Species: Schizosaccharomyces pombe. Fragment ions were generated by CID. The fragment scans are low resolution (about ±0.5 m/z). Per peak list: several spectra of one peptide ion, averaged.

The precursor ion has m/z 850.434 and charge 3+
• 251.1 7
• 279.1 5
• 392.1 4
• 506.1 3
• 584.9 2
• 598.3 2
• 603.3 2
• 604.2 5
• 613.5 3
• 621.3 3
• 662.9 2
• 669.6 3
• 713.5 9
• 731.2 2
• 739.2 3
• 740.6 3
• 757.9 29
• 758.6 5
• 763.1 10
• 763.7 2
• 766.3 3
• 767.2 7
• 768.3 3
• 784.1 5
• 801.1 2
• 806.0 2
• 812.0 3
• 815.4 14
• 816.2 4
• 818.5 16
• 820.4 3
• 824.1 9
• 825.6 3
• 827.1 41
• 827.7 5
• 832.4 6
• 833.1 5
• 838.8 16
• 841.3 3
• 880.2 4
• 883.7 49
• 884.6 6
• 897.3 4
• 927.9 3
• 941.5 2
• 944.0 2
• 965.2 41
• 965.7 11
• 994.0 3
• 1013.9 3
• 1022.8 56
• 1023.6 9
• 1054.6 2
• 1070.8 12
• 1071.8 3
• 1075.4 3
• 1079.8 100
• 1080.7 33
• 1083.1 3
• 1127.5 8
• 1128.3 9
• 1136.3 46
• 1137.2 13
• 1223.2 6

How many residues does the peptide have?
The peptide has 23 residues.

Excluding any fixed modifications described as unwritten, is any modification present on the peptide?
The answer is no.

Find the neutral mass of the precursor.
By the relation M = (m/z − 1.00728) × 3, M is 2548.280 Da.

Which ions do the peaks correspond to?
1079.8: y20^2, 1022.8: y19^2, 883.7: y17^2, 1136.3: y21^2, 965.2: y18^2, 827.1: y16^2, 757.9: y21^3, 1070.8: y20-18^2, 763.1: y15^2, 713.5: y14^2, 1127.5: y21-18^2 or y21-17^2, 251.1: a2, 279.1: b2, 897.3: b7, 392.1: b3, 506.1: b4, 621.3: b5, 766.3: b6-18, 740.6: y7, 603.3: b5-18, 584.9: y11^2, 598.3: y5

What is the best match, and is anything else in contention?
#1 DYLNDYIQVTVGSLDLAASHNIK [confident, 99%]